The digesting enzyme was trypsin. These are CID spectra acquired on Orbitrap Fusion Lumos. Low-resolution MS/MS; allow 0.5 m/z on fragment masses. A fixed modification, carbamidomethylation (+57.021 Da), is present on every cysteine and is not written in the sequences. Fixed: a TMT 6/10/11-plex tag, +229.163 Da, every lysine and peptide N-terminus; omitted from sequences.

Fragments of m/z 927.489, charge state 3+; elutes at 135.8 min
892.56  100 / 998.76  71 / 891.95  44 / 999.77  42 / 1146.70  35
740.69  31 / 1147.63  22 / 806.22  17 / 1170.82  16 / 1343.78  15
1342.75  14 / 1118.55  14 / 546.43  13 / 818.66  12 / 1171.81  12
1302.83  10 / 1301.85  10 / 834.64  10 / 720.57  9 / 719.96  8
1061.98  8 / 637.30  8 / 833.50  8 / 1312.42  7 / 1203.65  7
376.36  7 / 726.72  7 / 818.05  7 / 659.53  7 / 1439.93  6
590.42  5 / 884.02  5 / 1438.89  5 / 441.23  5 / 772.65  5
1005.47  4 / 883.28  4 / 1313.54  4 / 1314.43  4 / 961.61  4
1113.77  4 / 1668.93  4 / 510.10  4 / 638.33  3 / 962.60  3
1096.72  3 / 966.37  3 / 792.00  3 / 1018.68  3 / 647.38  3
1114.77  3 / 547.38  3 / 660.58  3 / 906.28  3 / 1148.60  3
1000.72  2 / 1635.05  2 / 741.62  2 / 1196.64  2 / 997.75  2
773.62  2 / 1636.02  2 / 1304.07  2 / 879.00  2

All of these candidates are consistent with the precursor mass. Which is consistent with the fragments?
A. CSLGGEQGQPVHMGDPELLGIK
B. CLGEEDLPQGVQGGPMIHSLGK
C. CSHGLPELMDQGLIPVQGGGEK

Answer: A (CSLGGEQGQPVHMGDPELLGIK).

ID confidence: confident
Assignments:
376.36  y1
546.43  y3
659.53  y4
772.65  y5
998.76  y7
1113.77  y8
1170.82  y9
1301.85  y10
1438.89  y11
719.96  y11 2+
1635.05  y13
818.05  y13 2+
590.42  b3
647.38  b4
833.50  b6
961.61  b7
1018.68  b8
1342.75  b11
740.69  b12 2+
806.22  b13 2+
834.64  b14 2+
891.95  b15 2+
1061.98  b18 2+
1146.70  b20 2+ or b9
547.38  y3 13C
660.58  y4 13C
773.62  y5 13C
999.77  y7 13C
1114.77  y8 13C
1171.81  y9 13C
1302.83  y10 13C
1343.78  b11 13C
1636.02  y13 13C